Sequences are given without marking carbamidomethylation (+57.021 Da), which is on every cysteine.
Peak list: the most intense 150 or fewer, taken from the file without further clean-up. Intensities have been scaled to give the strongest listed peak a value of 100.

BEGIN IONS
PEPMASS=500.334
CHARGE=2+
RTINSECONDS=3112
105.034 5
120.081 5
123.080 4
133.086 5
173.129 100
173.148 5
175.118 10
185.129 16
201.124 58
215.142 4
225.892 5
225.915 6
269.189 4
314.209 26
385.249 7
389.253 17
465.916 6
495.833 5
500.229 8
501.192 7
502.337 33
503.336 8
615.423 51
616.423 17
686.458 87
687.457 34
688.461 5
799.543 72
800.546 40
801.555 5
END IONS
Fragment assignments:
- y1+ +R, 175.118
- y3+ +TL, 389.253
- y4+ +L, 502.337
- y5+ +L, 615.423
- y6+ +A, 686.458
- y7+ +L, 799.543
- b2+ +SL, 201.124
- b3+ +L, 314.209
- b4+ +A, 385.249
- a2+, 173.129
- internal LA, 185.129
- internal LT, 215.142
- y4+ isotope, 503.336
- y5+ isotope, 616.423
- y6+ isotope, 687.457
- y6+ 2nd isotope, 688.461
- y7+ isotope, 800.546
- y7+ 2nd isotope, 801.555
Best candidate: SLLALLTLR
Estimated confidence: confident
Also possible: none
Modifications: none
Cleavages seen: 6 of 8
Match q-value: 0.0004
Measured neutral mass: 998.653 Da

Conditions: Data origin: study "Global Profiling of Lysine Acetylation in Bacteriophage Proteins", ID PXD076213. The proteins had been digested by trypsin. Fragmentation was carried out by HCD, with Q Exactive HF as the instrument.